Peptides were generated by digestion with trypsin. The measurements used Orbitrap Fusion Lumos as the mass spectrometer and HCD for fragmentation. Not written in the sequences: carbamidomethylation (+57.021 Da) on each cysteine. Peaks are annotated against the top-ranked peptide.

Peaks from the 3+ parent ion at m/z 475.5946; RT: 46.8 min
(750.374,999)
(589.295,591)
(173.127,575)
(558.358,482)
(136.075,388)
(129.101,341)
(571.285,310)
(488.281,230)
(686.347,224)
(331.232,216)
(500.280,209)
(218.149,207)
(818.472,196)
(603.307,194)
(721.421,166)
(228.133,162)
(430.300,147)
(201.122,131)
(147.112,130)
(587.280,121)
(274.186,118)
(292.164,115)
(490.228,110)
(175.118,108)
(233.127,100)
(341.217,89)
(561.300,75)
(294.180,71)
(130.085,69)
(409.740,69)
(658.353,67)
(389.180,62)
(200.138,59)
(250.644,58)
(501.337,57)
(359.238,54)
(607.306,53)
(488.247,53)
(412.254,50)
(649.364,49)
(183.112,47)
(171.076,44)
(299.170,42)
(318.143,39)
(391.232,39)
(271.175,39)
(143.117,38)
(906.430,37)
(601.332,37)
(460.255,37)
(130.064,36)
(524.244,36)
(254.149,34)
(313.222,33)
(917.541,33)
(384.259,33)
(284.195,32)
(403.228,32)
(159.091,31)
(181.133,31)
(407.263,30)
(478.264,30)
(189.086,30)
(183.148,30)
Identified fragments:
147.11,y1 +K
218.15,y2 +A
331.23,y3 +L
430.30,y4 +V
501.34,y5 +A
558.36,y6 +G
721.42,y7 +Y
818.47,y8 +P
409.74,y8²⁺
917.54,y9 +V
607.31,b5
129.10,y1-H2O
130.09,y1-NH3
200.14,y2-H2O
201.12,y2-NH3
313.22,y3-H2O
490.23,b4-H2O
589.30,b5-H2O
686.35,b6-H2O
906.43,b8-H2O
189.09,a2
228.13,internal GAV
284.20,internal AVL
292.16,internal YK
318.14,internal PYG
341.22,internal GAVL
389.18,internal PYGA
391.23,internal YKV
478.26,internal SYKV
488.25,internal PYGAV
488.28,internal YKVP
601.33,internal PYGAVL
136.08,Y immonium
Sequence: ESYKVPYGAVLAK - secure, 99%
Modifications: none | Chemical formula: C67H105N15O19 | Calculated monoisotopic mass: 1423.7711 Da | Error: -6.4 ppm | Bond coverage: 9 of 12